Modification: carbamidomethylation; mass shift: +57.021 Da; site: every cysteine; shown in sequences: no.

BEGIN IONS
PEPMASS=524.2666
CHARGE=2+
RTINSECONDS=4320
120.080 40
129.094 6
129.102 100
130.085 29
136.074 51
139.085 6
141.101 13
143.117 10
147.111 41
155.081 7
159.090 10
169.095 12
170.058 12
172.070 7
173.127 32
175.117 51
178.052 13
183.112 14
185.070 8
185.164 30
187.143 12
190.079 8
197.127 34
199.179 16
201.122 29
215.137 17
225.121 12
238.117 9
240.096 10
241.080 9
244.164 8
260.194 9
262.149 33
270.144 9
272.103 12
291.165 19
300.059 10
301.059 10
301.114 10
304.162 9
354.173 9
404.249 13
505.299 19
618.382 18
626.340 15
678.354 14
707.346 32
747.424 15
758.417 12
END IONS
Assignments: y1-H2O (129.102), y1-NH3 (130.085), y1 (147.111), y3 (291.165), b3 (301.114), y4 (404.249), y5 (505.299), y6 (618.382), y7 (747.424)
ID: DGQELTLGSK
Estimated confidence: 99%
Mods: none
Calculated monoisotopic mass: 1046.5244 Da
Intensity explained: 29%
Cleavages seen: 6 of 9
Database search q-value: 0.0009

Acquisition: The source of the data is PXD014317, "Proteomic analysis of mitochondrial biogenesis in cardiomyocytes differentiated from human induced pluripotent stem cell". The study's record names Homo sapiens and Mus musculus. Experimental condition: material: iPSC-derived cardiomyocytes; time: day 40 of differentiation; extract: mitochondria-enriched protein extract. Peptides were generated by digestion with trypsin. Mass spectrometer: Q Exactive.